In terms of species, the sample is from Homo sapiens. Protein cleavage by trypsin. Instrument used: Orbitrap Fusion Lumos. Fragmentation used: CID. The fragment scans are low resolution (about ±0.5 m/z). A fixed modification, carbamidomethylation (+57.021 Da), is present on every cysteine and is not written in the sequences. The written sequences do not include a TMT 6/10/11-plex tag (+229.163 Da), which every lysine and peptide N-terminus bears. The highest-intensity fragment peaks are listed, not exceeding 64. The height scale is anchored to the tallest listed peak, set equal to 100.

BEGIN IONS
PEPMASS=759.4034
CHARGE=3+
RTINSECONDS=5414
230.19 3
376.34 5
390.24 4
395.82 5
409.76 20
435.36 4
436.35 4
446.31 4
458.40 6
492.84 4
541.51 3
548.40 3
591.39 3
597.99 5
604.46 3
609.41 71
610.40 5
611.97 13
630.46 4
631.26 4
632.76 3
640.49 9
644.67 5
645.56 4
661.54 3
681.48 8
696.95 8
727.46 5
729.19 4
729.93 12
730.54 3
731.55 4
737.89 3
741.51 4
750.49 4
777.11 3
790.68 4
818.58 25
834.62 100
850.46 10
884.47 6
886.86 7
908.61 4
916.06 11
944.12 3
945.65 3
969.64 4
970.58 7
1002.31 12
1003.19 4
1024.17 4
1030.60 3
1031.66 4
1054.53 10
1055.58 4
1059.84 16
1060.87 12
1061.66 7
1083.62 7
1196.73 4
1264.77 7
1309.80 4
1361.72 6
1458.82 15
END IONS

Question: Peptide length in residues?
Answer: Its length is 16 residues.

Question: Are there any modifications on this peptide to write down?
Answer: The answer is no.

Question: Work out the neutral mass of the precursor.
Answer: Subtract 1.00728 from the m/z and multiply the result by 3: 2275.188 Da.

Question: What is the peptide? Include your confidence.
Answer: CAKPPPLGLCDYPSSR [almost certain, 99%]

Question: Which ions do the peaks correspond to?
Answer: b1 at 390.24; b3(2+) at 409.76; y4 at 446.31; b4(2+) at 458.40; y5-H2O at 591.39; y5 at 609.41; y5+i at 610.40; b7(2+) at 611.97; b8(2+) at 640.49; y12(2+) at 681.48; b9(2+) at 696.95; y13(2+) at 729.93; b10(2+) at 777.11; a3 at 790.68; b3 at 818.58; b11(2+) at 834.62; y7 at 884.47; y14(2+) at 908.61; b12(2+) at 916.06; y15(2+) at 944.12; y9 at 1054.53; y9+i at 1055.58; y11 at 1264.77; y12 at 1361.72; y13 at 1458.82

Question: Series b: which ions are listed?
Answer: b1, b3, b4, b7, b8, b9, b10, b11 and b12.

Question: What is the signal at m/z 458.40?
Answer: Assignment for m/z 458.40: b4(2+), i.e. the first 4 residues (CAKP), charge 2+.

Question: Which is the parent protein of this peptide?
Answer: Tubulin--tyrosine ligase-like protein 12 (TTLL12, Q14166), residues 563 to 578.

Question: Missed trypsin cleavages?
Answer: None.